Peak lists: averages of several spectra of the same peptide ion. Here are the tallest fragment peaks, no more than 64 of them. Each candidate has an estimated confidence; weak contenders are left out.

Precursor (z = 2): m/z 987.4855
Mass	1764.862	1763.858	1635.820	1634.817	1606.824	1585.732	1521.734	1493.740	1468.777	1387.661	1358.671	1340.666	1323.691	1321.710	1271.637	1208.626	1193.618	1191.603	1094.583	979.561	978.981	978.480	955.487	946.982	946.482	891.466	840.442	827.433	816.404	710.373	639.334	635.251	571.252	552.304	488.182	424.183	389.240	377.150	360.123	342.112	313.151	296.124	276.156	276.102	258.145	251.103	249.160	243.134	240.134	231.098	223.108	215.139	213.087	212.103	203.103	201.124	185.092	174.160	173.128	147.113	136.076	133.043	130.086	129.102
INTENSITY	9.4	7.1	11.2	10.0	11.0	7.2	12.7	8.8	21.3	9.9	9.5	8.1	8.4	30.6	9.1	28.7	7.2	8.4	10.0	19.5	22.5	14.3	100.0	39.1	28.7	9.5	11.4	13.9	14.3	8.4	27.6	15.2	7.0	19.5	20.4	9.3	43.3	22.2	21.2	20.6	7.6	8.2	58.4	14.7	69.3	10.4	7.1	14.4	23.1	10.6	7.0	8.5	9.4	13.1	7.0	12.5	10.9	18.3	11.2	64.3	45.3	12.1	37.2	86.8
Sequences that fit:
#1 ETM[Oxidation]QFLNDRLASYLEK: 0.99
Modified residues: oxidation on M3
Chemical formula: C86H136N22O29S
Assignments:
- 129.102: y1-H2O
- 130.086: y1-NH3
- 136.076: Imm-Y
- 147.113: y1
- 203.103: a2
- 213.087: b2-H2O
- 215.139: internal LE-CO
- 223.108: internal SY-CO
- 231.098: b2
- 243.134: internal LE
- 251.103: internal SY
- 258.145: y2-H2O
- 276.102: internal M[Oxidation]Q
- 276.156: y2
- 360.123: b3-H2O
- 377.150: internal TM[Oxidation]Q
- 389.240: y3
- 488.182: b4-H2O
- 552.304: y4
- 635.251: b5-H2O
- 639.334: y5
- 710.373: y6
- 955.487: precursor-CH4SO++
- 978.480: precursor-H2O++
- 978.981: precursor-NH3++
- 979.561: y8
- 1094.583: y9
- 1191.603: y10-NH3
- 1208.626: y10
- 1271.637: b11-CH4SO
- 1321.710: y11
- 1358.671: b12-CH4SO
- 1468.777: y12
- 1521.734: b13-CH4SO
- 1585.732: b13
- 1634.817: b14-CH4SO
- 1635.820: b14-CH4SO M+1
- 1763.858: b15-CH4SO
- 1764.862: b15-CH4SO M+1

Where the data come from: Organism of origin: Homo sapiens. Precursor fragmentation: HCD.